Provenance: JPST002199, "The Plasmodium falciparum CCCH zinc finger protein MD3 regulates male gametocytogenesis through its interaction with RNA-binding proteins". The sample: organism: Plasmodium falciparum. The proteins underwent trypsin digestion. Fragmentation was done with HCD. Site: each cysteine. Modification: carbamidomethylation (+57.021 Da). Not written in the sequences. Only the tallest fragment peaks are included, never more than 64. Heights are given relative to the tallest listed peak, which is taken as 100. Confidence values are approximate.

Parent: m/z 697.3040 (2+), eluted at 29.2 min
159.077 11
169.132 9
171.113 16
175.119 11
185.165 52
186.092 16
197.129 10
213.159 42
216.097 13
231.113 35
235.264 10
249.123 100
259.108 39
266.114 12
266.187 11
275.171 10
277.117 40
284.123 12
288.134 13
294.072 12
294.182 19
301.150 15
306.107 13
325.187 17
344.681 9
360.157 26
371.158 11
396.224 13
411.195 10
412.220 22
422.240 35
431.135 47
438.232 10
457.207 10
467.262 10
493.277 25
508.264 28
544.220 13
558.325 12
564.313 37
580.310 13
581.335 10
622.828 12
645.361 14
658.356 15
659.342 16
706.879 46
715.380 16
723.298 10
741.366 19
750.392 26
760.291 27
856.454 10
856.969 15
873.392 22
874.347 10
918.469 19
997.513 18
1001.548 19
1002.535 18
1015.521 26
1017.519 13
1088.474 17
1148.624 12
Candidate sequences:
#1 GTFSQLSELHCD	0.90
Mods: only the fixed ones; Formula: C58H88N16O22S; Mass error: -3.3 ppm; Cleavages seen: 7 of 11; Observed mass: 1392.593 Da; Order not shown by the fragments: G1-T2, S4-Q5, S7-E8, C11-D12
Peak labels:
- y2, 294.072
- y3, 431.135
- y4, 544.220
- y6, 760.291
- y7, 873.392
- y9, 1088.474
- b2, 159.077
- b3-H2O, 288.134